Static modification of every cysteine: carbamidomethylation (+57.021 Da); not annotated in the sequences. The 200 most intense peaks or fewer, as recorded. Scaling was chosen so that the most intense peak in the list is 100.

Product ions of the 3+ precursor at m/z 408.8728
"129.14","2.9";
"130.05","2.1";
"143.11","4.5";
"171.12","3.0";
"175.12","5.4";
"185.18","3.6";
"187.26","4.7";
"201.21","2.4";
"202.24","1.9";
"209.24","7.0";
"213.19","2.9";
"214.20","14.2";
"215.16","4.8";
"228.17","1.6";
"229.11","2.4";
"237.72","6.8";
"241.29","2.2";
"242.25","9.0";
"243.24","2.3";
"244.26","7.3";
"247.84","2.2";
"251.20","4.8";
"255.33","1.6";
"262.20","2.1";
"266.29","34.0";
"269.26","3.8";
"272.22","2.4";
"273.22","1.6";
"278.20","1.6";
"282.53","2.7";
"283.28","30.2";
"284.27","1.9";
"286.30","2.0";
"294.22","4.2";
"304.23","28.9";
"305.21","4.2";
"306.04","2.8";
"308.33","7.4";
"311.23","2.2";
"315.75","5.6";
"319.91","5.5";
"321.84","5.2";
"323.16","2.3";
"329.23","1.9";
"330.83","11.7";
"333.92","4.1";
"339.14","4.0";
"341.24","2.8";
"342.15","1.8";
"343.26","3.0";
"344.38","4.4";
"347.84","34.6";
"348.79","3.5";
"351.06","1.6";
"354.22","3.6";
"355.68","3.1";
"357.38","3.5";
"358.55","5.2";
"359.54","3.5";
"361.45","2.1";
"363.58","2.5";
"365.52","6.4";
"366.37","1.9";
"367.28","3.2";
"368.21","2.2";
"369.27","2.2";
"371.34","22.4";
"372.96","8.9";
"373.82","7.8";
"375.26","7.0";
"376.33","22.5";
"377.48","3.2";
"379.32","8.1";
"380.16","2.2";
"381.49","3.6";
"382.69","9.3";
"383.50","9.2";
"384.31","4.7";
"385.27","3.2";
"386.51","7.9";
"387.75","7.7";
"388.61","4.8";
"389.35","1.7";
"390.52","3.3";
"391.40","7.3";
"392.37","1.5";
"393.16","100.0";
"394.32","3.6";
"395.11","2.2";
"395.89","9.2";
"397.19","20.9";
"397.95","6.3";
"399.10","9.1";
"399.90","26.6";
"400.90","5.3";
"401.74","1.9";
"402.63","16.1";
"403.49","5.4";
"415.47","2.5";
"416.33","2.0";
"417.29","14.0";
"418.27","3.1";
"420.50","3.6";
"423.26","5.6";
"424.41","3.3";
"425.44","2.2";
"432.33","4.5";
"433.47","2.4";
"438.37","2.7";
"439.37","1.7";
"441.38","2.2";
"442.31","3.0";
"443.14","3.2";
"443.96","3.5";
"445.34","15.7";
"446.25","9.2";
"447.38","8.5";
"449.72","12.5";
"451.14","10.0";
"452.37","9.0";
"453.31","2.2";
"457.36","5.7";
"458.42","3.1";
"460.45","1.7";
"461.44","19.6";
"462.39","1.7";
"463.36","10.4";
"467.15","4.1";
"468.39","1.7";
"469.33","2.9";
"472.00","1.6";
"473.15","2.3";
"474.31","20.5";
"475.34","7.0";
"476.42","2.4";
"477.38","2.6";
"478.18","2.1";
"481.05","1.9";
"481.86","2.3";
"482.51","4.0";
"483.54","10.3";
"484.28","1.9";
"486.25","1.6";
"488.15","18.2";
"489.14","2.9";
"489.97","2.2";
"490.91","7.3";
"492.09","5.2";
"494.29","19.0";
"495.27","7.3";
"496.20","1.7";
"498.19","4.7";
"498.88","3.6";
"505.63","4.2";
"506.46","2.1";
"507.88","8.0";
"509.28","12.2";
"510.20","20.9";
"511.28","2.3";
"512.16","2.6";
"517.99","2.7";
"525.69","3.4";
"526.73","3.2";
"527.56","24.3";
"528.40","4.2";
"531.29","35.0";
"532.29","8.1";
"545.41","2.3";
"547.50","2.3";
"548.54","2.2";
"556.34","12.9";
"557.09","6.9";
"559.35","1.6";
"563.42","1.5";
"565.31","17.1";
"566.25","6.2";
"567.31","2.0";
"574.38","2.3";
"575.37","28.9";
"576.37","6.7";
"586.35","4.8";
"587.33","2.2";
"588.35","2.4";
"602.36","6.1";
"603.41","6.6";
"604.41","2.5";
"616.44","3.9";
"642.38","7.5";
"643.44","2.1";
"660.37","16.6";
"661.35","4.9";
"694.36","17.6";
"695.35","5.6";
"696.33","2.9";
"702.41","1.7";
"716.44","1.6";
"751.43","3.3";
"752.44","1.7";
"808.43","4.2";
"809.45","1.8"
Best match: KFM[Oxidation]AAEGGIER, 99%
Modifications: oxidation on M3
Molecular formula: C52H85N15O17S
Explained intensity: 28%
Bond coverage: 8 of 10
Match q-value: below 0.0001
Fragment assignments:
y(1)	175.12
y(5)²⁺	266.29
b(5)²⁺	283.28
y(2)	304.23
y(6)²⁺	330.83
b(6)²⁺	347.84
b(7)²⁺	376.33
b(8)-H2O²⁺	395.89
y(3)	417.29
y(3)+i	418.27
b(3)	423.26
b(9)²⁺	461.44
y(4)	474.31
b(4)	494.29
b(4)+i	495.27
y(5)	531.29
y(5)+i	532.29
b(5)	565.31
b(5)+i	566.25
y(6)	660.37
y(6)+i	661.35
b(6)	694.36
b(6)+i	695.35
b(8)	808.43
b(8)+i	809.45

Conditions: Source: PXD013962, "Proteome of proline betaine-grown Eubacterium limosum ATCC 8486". The sample was prepared from Eubacterium limosum. Experimental condition: strain: ATCC 8486; material: cells; medium: defined medium with 50 mM proline betaine; treatment: growth substrate proline betaine. Protease used: trypsin. Spectra were acquired on Orbitrap Fusion. Low-resolution MS/MS; allow 0.5 m/z on fragment masses.